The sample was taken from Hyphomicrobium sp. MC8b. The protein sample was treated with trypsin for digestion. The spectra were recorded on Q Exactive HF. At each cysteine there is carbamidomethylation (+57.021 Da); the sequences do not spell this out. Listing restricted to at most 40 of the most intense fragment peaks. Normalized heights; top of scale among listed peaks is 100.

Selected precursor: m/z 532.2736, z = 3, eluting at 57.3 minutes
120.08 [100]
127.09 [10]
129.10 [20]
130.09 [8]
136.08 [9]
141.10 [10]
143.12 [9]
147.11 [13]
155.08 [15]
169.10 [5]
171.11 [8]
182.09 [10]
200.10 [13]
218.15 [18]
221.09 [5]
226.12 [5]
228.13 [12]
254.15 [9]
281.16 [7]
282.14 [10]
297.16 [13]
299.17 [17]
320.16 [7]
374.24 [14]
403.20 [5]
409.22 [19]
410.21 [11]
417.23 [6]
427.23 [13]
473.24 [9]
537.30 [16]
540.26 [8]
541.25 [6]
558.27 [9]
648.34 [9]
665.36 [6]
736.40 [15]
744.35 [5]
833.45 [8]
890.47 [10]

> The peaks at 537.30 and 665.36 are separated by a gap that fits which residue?
The difference is 128.06, which corresponds to glutamine (Q), residue mass 128.06.

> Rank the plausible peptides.
#1 QAVQMFGPAQYGVAK, secure, 99%

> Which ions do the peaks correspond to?
y1	147.11
y2	218.15
y4	374.24
y5	537.30
y6	665.36
y7	736.40
y8	833.45
y8++	417.23
y9	890.47
b2	200.10
b3	299.17
b4	427.23
b5	558.27
y1-H2O	129.10
y1-NH3	130.09
y6-NH3	648.34
b2-H2O	182.09
b3-H2O	281.16
b3-NH3	282.14
b4-H2O	409.22
b4-NH3	410.21
b5-H2O	540.26
b5-NH3	541.25
b7-H2O	744.35
int(GP-CO)	127.09
int(PA-CO)	141.10
int(AV-CO)	143.12
int(GP)	155.08
int(PA)	169.10
int(AV)	171.11
int(YG)	221.09
int(GPA)	226.12
int(VQ)	228.13
int(PAQ)	297.16
int(YGV)	320.16
imm F	120.08
imm Y	136.08

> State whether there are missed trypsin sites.
Count: 0.